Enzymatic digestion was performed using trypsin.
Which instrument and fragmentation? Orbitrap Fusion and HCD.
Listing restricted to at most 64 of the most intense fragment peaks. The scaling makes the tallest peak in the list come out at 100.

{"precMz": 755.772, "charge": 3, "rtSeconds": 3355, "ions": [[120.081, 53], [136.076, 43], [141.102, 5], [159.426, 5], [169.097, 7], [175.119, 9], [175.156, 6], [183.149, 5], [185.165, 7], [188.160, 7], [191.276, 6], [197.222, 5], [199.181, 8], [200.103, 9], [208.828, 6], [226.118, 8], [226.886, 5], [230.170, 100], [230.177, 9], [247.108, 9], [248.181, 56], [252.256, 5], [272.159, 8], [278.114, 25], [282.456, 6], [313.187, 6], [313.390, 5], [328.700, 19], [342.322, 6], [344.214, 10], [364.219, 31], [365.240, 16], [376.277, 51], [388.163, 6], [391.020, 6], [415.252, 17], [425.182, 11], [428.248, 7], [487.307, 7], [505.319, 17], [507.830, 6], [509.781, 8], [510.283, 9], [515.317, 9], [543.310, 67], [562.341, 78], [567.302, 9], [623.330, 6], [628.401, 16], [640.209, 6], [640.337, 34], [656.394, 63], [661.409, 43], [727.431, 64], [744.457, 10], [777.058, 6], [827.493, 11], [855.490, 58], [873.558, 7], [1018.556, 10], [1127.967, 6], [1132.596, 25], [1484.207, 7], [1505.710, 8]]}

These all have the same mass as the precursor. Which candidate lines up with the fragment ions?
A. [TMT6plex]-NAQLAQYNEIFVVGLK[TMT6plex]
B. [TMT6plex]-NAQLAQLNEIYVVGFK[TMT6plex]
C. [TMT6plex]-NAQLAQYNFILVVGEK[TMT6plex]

(C)
Matched b and y ions stand at 9 for A, 7 for B and 13 for C.

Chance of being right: 99%
Assignments: {"230.170": "intact tag", "562.341": "y3", "543.310": "b3", "727.431": "b5", "656.394": "b4", "855.490": "b6", "120.081": "immonium F", "376.277": "y1", "661.409": "y4", "136.076": "immonium Y", "278.114": "int(YN)", "1132.596": "b8", "415.252": "b2", "505.319": "y2", "628.401": "a4", "827.493": "a6", "425.182": "int(YNF)", "344.214": "b1", "1018.556": "b7", "200.103": "int(AQ)", "515.317": "a3", "873.558": "y6", "487.307": "y2-H2O", "313.187": "int(AQL)"}